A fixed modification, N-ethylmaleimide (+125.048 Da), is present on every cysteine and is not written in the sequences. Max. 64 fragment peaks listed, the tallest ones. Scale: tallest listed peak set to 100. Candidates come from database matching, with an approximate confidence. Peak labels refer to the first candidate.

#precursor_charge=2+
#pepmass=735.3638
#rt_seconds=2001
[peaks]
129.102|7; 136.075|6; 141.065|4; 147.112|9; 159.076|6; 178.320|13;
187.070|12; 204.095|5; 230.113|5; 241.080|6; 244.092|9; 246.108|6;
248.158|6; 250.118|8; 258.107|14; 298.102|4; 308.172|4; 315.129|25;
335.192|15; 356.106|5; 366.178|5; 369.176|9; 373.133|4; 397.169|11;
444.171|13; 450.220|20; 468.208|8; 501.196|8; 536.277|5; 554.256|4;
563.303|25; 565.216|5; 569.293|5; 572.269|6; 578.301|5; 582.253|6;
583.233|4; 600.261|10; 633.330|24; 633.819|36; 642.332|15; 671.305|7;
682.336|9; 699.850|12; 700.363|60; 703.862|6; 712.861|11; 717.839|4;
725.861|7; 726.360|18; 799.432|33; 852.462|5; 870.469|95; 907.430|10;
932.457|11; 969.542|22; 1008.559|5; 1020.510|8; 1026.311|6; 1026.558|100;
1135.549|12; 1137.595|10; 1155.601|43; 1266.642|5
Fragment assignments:
147.112 y1 +K
248.158 y2 +T
335.192 y3 +S
450.220 y4 +D
563.303 y5 +L
700.363 y6 +H
799.432 y7 +V
870.469 y8 +A
969.542 y9 +V
1026.558 y10 +G
1155.601 y11 +E
578.301 y11^2
642.332 y12^2 +Q
699.850 y13^2 +D
187.070 b2 +AD
315.129 b3 +Q
444.171 b4 +E
501.196 b5 +G
600.261 b6 +V
671.305 b7 +A
907.430 b9 +VH
1020.510 b10 +L
1135.549 b11 +D
129.102 y1-H2O
852.462 y8-H2O
1008.559 y10-H2O
1137.595 y11-H2O
569.293 y11-H2O^2
1266.642 y12-NH3
633.330 y12-H2O^2
633.819 y12-NH3^2
298.102 b3-NH3
582.253 b6-H2O
583.233 b6-NH3
159.076 a2
572.269 a6
726.360 parent-H2O^2
230.113 int QE-CO
244.092 int DQ
258.107 int QE
308.172 int AVH
366.178 int HLD
373.133 int DQE
Call: ADQEGVAVHLDSTK
Certainty: 99%
Mods: none
Theoretical neutral mass: 1468.7158 Da
Precursor error: -1.9 ppm
Cleavages seen: 13 of 13
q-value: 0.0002
Protein match: Acyl-CoA N-acyltransferase (FGENESH: predicted gene_3.32, A0A0K3CAZ7)
Position in protein: 151-164
Protein's organism: Rhodotorula toruloides

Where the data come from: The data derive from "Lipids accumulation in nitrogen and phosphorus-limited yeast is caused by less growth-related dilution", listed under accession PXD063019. The study's record names Yarrowia lipolytica and Rhodotorula toruloides. Experimental condition: strain: IFO0880; material: cells; method: label-free data-dependent acquisition, Orbitrap Fusion Lumos. Protease used: trypsin. Precursors were fragmented using HCD.